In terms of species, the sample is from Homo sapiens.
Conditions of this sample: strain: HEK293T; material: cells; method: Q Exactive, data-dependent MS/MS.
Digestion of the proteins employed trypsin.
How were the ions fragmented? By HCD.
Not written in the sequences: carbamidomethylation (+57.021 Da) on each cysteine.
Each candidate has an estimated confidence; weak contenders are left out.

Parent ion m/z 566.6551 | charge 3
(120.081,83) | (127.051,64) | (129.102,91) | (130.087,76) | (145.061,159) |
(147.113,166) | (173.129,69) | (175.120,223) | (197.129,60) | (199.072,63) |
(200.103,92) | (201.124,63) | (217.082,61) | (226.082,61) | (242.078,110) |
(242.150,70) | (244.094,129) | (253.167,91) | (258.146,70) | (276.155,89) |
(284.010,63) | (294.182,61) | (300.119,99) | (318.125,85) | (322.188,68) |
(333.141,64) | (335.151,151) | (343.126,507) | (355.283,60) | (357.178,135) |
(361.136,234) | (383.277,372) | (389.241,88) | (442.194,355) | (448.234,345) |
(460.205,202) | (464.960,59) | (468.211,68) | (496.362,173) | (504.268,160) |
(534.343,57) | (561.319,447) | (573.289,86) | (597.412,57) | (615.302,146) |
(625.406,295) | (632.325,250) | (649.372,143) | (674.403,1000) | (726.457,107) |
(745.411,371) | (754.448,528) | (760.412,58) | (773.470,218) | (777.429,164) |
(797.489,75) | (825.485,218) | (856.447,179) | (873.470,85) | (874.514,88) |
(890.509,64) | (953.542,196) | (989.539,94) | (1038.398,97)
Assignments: 147.11 y1 +K; 276.16 y2 +E; 389.24 y3 +L; 504.27 y4 +D; 632.33 y5 +Q; 745.41 y6 +L; 873.47 y7 +Q; 383.28 b3 +LRL; 496.36 b4 +L; 625.41 b5 +E; 754.45 b6 +E; 825.49 b7 +A; 953.54 b8 +Q; 129.10 y1-H2O; 130.09 y1-NH3; 258.15 y2-H2O; 615.30 y5-NH3; 856.45 y7-NH3; 253.17 b2-NH3; 355.28 a3; 597.41 a5; 726.46 a6; 797.49 a7; 357.18 internal LQD
Sequence: LRLLEEAQLQDLEK
Certainty: confident
Modifications: none
Monoisotopic mass: 1696.9359 Da
Precursor error: +4.4 ppm
Share of listed intensity explained: 40%
Bond coverage: 11 of 13
Protein match: Midasin (MDN1, Q9NU22)
Residues: 220-233
Organism: Homo sapiens
Order taken from the database: L1-L3